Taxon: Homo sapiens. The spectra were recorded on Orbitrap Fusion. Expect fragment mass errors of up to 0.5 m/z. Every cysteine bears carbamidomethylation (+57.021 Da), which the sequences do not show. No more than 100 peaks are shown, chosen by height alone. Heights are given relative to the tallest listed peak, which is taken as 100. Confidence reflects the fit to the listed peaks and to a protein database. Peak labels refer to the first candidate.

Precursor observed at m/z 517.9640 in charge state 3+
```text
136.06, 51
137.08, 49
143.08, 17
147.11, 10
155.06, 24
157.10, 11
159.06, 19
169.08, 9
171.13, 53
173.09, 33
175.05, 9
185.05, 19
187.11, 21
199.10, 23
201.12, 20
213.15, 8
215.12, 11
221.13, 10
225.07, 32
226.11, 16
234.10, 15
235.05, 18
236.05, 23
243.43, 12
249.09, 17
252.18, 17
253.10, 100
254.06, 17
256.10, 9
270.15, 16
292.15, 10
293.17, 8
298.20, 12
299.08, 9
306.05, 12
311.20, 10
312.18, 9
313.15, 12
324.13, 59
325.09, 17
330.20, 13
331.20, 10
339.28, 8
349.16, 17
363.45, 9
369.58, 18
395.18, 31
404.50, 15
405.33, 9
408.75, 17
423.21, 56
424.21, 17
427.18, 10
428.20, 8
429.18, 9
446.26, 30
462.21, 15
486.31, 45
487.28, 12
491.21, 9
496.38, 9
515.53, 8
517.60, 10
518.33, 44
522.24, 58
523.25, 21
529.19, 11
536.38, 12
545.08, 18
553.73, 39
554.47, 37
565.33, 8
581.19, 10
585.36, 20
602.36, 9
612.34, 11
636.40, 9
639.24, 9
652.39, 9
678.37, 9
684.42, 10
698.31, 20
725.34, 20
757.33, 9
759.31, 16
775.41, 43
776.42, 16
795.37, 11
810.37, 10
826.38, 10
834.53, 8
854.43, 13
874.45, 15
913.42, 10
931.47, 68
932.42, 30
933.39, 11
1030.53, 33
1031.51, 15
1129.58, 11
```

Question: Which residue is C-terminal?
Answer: Lysine, i.e. K.

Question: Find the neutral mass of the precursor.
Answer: The calculation (m/z − 1.00728) × 3 returns 1550.870 Da.

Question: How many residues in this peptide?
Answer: Residues: 14.

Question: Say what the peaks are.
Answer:
* 155.06 = y(1) +K[Label:13C(6)15N(2)]
* 252.18 = y(2) +P
* 349.16 = y(3) +P
* 446.26 = y(4) +P
* 612.34 = y(5) +R[Label:13C(6)15N(4)]
* 775.41 = y(6) +Y
* 874.45 = y(7) +V
* 931.47 = y(8) +G
* 1030.53 = y(9) +V
* 1129.58 = y(10) +V
* 565.33 = y(10)++
* 253.10 = b(2) +DH
* 324.13 = b(3) +A
* 423.21 = b(4) +V
* 522.24 = b(5) +V
* 678.37 = b(7) +VG
* 553.73 = b(10)++ +VYR[Label:13C(6)15N(4)]
* 602.36 = b(11)++ +P
* 234.10 = y(2)-H2O
* 306.05 = b(3)-H2O
* 225.07 = a(2)
* 235.05 = b(2)-H2O or y(2)-NH3
* 311.20 = b(6)++ or y(8)+++
* 136.06 = Imm-Y
* 424.21 = b(4) M+1
* 523.25 = b(5) M+1
* 776.42 = y(6) M+1
* 932.42 = y(8) M+1
* 1031.51 = y(9) M+1

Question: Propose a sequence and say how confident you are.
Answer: DHAVVVGVYR[Label:13C(6)15N(4)]PPPK[Label:13C(6)15N(2)]
Conf.: 99%